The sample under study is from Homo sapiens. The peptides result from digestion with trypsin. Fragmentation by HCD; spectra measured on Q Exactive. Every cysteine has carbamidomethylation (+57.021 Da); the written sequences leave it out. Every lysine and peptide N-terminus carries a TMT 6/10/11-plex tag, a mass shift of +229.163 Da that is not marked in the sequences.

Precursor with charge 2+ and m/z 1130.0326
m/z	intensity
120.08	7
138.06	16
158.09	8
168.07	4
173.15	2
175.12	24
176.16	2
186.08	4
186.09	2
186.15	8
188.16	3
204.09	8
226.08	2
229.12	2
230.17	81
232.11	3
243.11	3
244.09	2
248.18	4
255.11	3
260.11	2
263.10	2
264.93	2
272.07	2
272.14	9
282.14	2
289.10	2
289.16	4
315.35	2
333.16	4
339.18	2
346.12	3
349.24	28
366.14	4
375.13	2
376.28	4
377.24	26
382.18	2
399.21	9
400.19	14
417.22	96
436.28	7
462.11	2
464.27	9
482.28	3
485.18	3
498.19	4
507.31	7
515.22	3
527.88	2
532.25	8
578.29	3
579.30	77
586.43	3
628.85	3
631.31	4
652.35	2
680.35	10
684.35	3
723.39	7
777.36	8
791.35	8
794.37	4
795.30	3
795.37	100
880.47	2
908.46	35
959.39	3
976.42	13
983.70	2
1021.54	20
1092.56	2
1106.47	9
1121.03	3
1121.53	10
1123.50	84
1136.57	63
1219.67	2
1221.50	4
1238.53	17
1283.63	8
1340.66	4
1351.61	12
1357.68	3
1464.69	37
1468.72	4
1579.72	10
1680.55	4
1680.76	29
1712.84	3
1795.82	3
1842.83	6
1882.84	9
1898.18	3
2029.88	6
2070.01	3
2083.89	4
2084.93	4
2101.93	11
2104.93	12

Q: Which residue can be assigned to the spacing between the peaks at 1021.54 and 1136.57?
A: The interval measures 115.03 and matches aspartate (D), residue mass 115.03.

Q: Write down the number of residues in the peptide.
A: Number of residues: 17.

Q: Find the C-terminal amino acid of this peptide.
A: The residue is arginine (R).

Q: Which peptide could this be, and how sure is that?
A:
1. FSDTDLLDFGQCVDQNR | 0.99

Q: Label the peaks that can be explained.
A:
- 175.12: y1
- 289.16: y2
- 417.22: y3
- 532.25: y4
- 631.31: y5
- 791.35: y6
- 976.42: y8
- 1123.50: y9
- 1238.53: y10
- 1351.61: y11
- 1464.69: y12
- 1579.72: y13
- 1680.76: y14
- 1882.84: y16
- 377.24: b1
- 464.27: b2
- 579.30: b3
- 680.35: b4
- 795.37: b5
- 908.46: b6
- 1021.54: b7
- 1136.57: b8
- 1283.63: b9
- 1340.66: b10
- 1468.72: b11
- 158.09: y1-NH3
- 272.14: y2-NH3
- 399.21: y3-H2O
- 400.19: y3-NH3
- 515.22: y4-NH3
- 959.39: y8-NH3
- 1106.47: y9-NH3
- 1221.50: y10-NH3
- 777.36: b5-H2O
- 349.24: a1
- 436.28: a2
- 652.35: a4
- 1121.03: prec-H2O^2+
- 1121.53: prec-NH3^2+
- 186.09: internal GQ
- 229.12: internal DL
- 232.11: internal CV-CO
- 243.11: internal QN
- 244.09: internal DQ
- 260.11: internal CV
- 263.10: internal DF
- 289.10: internal QC
- 333.16: internal FGQ
- 346.12: internal GQC
- 375.13: internal CVD
- 120.08: imm F
- 230.17: tag ion

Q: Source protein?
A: N-acetylneuraminate lyase (NPL, Q9BXD5), residues 174 to 190.

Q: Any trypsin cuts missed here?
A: None.

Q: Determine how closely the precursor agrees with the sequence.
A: Computed m/z 1130.0311, giving +1.3 ppm error.